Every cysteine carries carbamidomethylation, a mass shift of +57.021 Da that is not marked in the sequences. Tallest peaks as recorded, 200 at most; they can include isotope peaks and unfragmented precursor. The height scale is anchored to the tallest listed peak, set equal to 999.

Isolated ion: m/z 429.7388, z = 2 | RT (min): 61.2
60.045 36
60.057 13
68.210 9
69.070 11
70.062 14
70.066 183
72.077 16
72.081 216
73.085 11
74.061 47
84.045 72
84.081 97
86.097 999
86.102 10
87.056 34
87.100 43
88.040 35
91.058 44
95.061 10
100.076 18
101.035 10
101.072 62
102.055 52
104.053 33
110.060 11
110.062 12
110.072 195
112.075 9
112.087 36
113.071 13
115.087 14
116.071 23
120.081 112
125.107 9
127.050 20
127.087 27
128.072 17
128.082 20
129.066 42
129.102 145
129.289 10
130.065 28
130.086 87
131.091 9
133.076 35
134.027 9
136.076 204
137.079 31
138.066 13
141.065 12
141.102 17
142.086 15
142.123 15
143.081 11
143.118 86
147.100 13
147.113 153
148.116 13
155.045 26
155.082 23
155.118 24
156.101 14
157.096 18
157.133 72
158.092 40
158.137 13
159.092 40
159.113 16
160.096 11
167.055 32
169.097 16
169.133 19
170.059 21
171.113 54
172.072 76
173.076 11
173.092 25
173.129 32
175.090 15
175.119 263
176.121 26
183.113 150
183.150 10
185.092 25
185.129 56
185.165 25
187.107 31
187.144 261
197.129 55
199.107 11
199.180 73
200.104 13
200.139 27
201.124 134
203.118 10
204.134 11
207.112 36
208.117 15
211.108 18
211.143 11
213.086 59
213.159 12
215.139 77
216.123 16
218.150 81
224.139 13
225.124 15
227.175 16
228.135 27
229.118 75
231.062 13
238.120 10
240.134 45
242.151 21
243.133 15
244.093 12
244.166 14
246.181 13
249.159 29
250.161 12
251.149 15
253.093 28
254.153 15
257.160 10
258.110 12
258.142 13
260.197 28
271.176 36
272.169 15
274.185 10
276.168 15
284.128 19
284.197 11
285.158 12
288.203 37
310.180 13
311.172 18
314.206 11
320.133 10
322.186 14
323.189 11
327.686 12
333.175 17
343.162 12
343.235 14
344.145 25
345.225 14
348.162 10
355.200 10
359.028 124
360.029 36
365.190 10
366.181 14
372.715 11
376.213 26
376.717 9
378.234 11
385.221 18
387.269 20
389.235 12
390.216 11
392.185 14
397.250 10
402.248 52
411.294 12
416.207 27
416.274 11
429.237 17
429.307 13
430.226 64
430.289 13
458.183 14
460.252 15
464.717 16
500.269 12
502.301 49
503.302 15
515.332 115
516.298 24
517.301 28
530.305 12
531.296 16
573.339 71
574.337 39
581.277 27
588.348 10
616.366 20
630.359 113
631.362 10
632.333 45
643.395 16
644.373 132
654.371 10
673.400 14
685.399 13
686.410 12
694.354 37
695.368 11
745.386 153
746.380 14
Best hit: LDDLNIR (0.50); alternatively IDDLNLR (0.50)
The sequence fits with Ile and with Leu.
Fragment ions, assuming the first:
86.097	imm L/I
87.056	imm N
87.100	imm L/I isotope
88.040	imm D
112.087	imm R-NH3
158.092	y1-NH3
175.119	y1
176.121	y1 isotope
201.124	a2
211.108	b2-H2O
229.118	b2
271.176	y2-NH3
288.203	y2
343.162	int DLN
344.145	b3
385.221	y3-NH3
402.248	y3
515.332	y4
630.359	y5
631.362	y5 isotope
745.386	y6

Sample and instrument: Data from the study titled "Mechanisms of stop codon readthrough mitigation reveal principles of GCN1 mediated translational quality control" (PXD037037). Species listed for the study: Caenorhabditis elegans and Homo sapiens. Proteins were digested with trypsin. The instrument was Q Exactive HF, and the fragmentation method was HCD.